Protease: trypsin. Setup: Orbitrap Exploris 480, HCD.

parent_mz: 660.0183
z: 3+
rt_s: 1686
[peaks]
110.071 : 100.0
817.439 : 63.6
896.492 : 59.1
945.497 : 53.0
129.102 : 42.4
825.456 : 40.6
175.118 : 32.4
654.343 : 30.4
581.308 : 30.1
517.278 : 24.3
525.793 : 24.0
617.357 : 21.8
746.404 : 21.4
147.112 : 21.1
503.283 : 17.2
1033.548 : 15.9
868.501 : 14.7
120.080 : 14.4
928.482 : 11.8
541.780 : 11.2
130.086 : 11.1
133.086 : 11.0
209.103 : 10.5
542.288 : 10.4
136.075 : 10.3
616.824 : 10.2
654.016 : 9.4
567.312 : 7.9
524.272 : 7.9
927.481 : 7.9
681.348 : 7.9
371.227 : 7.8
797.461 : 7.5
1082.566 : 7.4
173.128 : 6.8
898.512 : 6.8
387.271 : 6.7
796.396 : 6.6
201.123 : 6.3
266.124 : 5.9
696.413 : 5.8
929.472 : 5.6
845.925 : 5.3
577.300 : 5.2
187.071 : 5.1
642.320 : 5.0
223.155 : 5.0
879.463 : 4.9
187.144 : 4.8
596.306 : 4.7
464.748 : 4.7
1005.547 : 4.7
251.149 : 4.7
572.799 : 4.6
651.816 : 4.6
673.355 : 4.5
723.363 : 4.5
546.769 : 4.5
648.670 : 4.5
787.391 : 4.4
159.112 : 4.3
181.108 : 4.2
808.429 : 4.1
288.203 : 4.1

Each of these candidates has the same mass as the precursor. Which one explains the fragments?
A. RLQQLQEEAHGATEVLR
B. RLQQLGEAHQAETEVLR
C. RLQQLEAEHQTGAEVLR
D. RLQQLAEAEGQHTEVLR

B. Matched b and y ion counts: 10 for A, 20 for B, 5 for C and 7 for D.

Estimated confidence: confident
Peak assignments:
ion	m/z
immonium H	110.07
y1	175.12
int(AH-CO)	181.11
int(GE)	187.07
int(AH)	209.10
int(HQ)	266.12
y2	288.20
y3	387.27
b9²⁺	517.28
y9²⁺	541.78
b10-NH3²⁺	572.80
y10²⁺	577.30
b10²⁺	581.31
b11²⁺	616.82
y5	617.36
parent-H2O³⁺	654.02
parent-NH3³⁺	654.34
b12²⁺	681.35
b6	696.41
b13-NH3²⁺	723.36
y6	746.40
b14-H2O²⁺	787.39
b14²⁺	796.40
a7	797.46
b7-NH3	808.43
y7	817.44
b7	825.46
b15²⁺	845.93
a8	868.50
b8-NH3	879.46
b8	896.49
y8-H2O	927.48
y8	945.50
b9	1033.55
y9	1082.57